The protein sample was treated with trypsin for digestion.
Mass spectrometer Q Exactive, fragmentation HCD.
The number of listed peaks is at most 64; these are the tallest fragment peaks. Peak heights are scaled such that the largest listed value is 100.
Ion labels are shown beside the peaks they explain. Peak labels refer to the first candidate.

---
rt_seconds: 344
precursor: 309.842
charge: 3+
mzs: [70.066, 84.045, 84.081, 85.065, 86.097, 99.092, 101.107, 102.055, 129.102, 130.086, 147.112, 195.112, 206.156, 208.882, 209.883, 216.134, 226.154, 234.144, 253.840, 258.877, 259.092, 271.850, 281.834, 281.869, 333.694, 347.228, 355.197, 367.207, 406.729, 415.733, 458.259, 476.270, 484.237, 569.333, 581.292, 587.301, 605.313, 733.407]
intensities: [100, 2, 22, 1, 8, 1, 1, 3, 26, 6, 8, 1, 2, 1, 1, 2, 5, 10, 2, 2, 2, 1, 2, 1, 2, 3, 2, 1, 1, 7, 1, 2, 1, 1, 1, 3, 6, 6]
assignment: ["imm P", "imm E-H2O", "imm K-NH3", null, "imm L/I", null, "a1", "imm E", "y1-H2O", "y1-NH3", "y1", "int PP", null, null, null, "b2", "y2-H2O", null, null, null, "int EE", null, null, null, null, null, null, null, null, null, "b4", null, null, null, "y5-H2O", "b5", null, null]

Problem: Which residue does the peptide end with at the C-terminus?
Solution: That is lysine (K).

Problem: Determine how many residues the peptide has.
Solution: 8 amino acid residues.

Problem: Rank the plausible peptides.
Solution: KSLEEPPK
Conf.: 98%